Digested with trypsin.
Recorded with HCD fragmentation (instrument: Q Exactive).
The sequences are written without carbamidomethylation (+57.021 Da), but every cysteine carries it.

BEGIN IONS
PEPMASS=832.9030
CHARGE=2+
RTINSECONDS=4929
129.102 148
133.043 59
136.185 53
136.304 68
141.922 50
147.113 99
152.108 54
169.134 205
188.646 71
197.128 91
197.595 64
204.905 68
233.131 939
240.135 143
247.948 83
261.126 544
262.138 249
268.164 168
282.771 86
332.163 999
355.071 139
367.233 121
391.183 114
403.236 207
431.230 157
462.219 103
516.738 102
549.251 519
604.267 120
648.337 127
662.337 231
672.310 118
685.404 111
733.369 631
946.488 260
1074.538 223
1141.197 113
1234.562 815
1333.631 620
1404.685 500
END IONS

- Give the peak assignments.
  147.113 = y1; 262.138 = y2; 391.183 = y3; 462.219 = y4; 549.251 = y5; 662.337 = y6; 733.369 = y7; 946.488 = y9; 1074.538 = y10; 1234.562 = y11; 1333.631 = y12; 1404.685 = y13; 261.126 = b2; 332.163 = b3; 431.230 = b4; 129.102 = y1-H2O; 197.128 = b2-CH4SO; 268.164 = b3-CH4SO; 367.233 = b4-CH4SO; 233.131 = a2; 403.236 = a4; 133.043 = immonium C(cam)

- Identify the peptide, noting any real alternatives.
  {"M[Oxidation]IAVCQNVALSAEDK": "high"}

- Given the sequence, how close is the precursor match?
  Expected m/z 832.9027; deviation +0.3 ppm.

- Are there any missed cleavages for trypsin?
  Missed cleavages: none.

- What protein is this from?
  Large ribosomal subunit protein uL10m (MRPL10, Q7Z7H8), residues 95 to 109.